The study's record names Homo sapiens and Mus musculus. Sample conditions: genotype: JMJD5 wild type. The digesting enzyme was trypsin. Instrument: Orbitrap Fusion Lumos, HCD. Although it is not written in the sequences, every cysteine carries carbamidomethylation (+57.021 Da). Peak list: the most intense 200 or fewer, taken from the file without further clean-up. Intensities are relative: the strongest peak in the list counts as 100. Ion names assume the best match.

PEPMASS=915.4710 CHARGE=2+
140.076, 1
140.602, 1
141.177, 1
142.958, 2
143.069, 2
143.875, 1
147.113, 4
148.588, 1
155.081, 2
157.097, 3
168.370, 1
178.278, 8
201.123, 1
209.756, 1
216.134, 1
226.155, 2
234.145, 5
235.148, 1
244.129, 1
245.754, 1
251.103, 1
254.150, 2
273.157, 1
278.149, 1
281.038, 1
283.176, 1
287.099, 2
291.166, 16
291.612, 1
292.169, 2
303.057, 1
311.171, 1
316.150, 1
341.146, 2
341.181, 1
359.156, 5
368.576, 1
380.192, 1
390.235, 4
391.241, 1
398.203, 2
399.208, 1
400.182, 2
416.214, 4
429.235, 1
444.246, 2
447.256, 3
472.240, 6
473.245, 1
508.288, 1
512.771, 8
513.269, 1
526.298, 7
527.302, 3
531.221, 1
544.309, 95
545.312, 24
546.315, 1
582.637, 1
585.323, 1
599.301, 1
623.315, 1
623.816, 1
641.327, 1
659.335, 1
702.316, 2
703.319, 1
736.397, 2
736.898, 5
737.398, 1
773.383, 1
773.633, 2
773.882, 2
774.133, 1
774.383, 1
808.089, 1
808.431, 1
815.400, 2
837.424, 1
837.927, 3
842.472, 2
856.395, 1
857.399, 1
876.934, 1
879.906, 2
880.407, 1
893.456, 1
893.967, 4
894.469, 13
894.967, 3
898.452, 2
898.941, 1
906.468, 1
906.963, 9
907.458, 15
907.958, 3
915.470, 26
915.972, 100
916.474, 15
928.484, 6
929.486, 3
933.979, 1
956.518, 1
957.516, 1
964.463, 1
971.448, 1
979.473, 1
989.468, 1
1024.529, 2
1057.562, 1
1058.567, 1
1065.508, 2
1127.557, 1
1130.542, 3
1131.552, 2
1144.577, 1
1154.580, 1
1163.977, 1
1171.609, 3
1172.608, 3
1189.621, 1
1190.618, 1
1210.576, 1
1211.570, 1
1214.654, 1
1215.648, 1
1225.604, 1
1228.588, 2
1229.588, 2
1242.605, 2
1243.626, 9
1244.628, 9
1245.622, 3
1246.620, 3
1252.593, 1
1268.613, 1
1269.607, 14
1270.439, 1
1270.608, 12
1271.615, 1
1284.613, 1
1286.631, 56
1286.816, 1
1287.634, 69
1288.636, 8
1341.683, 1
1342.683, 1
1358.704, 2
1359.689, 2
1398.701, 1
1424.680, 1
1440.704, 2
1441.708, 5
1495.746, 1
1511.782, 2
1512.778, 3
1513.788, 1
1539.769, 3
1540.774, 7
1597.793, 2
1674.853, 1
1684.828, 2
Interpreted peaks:
- 147.113: y1
- 155.081: internal PG
- 157.097: b1
- 216.134: a2
- 234.145: y2
- 235.148: y2 M+1
- 244.129: b2
- 254.150: internal PGV
- 273.157: y3-H2O
- 291.166: y3
- 292.169: y3 M+1
- 311.171: internal PGVG
- 316.150: internal SDI
- 341.146: b3-H2O
- 359.156: b3
- 390.235: y4
- 391.241: y4 M+1
- 398.203: internal PGVGS
- 399.208: internal PGVGS M+1
- 429.235: internal SDII
- 444.246: a4
- 447.256: y5
- 472.240: b4
- 473.245: internal TRNT
- 526.298: y6-H2O
- 527.302: y6-H2O M+1
- 544.309: y6
- 545.312: y6 M+1
- 546.315: y6 M+2
- 585.323: b5
- 623.315: y12(2+)
- 623.816: y12(2+) M+1
- 641.327: y7-H2O
- 659.335: y7
- 736.397: y14(2+)
- 773.383: y8
- 837.424: y16(2+)
- 842.472: b7
- 906.468: precursor-H2O(2+)
- 906.963: precursor-NH3(2+)
- 907.458: precursor-NH3(2+) M+1
- 907.958: precursor-NH3(2+) M+2
- 915.470: precursor(2+)
- 956.518: b8
- 971.448: y10-NH3
- 1057.562: b9
- 1058.567: b9 M+1
- 1144.577: y11
- 1154.580: b10-NH3
- 1171.609: b10
- 1172.608: b10 M+1
- 1228.588: y12-NH3
- 1229.588: y12-NH3 M+1
- 1268.613: b11-H2O
- 1269.607: b11-NH3
- 1270.608: b11-NH3 M+1
- 1271.615: b11-NH3 M+2
- 1286.631: b11
- 1287.634: b11 M+1
- 1288.636: b11 M+2
- 1341.683: y13-NH3
- 1342.683: y13-NH3 M+1
- 1358.704: y13
- 1440.704: b13
- 1511.782: a14
- 1512.778: a14 M+1
- 1513.788: a14 M+2
- 1539.769: b14
Proposed peptide: (carb)-ISDIITRNTNDPGVGSK
Chance of being right: 90%
Modified residues: carbamylation on the N-terminus; Elemental formula: C75H128N24O29; Calculated mass: 1828.9279 Da; Mass error: -0.2 ppm; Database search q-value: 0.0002; Protein's organism: Homo sapiens; Residues whose order the peaks leave open: none